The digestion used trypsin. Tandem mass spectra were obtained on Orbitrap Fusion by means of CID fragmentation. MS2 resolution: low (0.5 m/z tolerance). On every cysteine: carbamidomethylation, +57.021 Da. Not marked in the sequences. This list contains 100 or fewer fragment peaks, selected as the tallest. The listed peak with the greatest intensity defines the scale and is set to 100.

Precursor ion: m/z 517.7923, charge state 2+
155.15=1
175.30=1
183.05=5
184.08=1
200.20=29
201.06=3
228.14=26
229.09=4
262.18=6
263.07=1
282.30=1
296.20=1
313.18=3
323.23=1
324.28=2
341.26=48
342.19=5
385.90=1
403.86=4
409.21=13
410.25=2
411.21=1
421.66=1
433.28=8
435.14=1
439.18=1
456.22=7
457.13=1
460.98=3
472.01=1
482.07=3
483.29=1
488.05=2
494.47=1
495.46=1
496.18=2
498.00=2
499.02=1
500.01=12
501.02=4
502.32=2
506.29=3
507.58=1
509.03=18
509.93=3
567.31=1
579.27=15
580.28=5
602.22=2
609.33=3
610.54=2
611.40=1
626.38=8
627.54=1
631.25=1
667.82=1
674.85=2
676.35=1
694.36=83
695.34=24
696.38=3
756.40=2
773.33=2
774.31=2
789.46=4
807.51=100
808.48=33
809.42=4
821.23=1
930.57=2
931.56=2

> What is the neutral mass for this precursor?
Neutral mass = 2 × (m/z − 1.00728) = 1033.570 Da.

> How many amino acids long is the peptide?
Its length is 9 residues.

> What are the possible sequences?
NLIDGLFSR
Assignment confidence: high, 99%

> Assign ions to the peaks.
y7 807.51, y6 694.36, b3 341.26, y7 isotope 808.48, a2 200.20, b2 228.14, y6 isotope 695.34, prec-18^2 509.03, y5 579.27, y3 409.21, b6 626.38, b4 456.22, y2 262.18, y5 isotope 580.28, y7-18 789.46, y8^2 460.98, a3 313.18, b6-17 609.33, b3-17 324.28, b7 773.33, y3 isotope 410.25, b4 isotope 457.13, b6 isotope 627.54

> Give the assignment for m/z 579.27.
The signal at m/z 579.27 is annotated y5: the last 5 residues (GLFSR), charge 1+.

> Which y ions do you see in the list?
y2, y3, y5, y6, y7 and y8.

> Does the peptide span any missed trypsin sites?
It has none.

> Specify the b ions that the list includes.
b2, b3, b4, b6 and b7.